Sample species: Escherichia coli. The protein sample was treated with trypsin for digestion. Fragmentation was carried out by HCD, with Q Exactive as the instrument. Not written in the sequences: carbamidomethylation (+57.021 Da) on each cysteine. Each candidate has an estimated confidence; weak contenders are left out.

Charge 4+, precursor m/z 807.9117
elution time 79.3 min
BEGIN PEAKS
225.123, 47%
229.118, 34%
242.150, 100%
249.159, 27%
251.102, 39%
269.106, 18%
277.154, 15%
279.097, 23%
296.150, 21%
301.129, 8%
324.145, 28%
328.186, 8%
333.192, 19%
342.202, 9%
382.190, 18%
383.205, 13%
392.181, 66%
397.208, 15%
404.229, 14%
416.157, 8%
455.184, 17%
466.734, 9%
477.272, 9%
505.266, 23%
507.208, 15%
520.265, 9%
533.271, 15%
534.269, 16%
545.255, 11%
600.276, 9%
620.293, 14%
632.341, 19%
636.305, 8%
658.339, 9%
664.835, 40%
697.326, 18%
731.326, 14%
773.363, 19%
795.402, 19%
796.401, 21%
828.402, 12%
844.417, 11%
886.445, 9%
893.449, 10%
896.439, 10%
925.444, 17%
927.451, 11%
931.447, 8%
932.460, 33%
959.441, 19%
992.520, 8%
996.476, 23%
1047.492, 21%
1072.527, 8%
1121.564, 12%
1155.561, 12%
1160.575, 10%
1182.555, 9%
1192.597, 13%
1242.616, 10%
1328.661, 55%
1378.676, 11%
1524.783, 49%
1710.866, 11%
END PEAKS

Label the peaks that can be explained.
225.123  b2-NH3
242.150  b2
333.192  y2
342.202  internal IDL
382.190  internal LMH
383.205  internal WPV
392.181  internal LDY
397.208  internal PAID
404.229  y3
416.157  internal DHY
455.184  internal MHW
466.734  y7²⁺
505.266  internal LDYI
507.208  internal DYID
520.265  internal HWPV
533.271  y4
534.269  internal PAIDH
545.255  internal YLMH
632.341  y5
664.835  y11²⁺
697.326  internal PAIDHY
795.402  y6
932.460  y7
1047.492  y8
1160.575  y9
1328.661  y11
1524.783  y13
1710.866  y14

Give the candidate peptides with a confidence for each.
#1 LQLDYIDLYLMHWPVPAIDHYVEAWK (99%)

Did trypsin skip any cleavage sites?
None present.

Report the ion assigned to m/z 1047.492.
m/z 1047.492 represents y8, namely the last 8 residues (DHYVEAWK), charge 1+.

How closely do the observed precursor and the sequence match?
m/z (calc) = 807.9111; error = +0.7 ppm.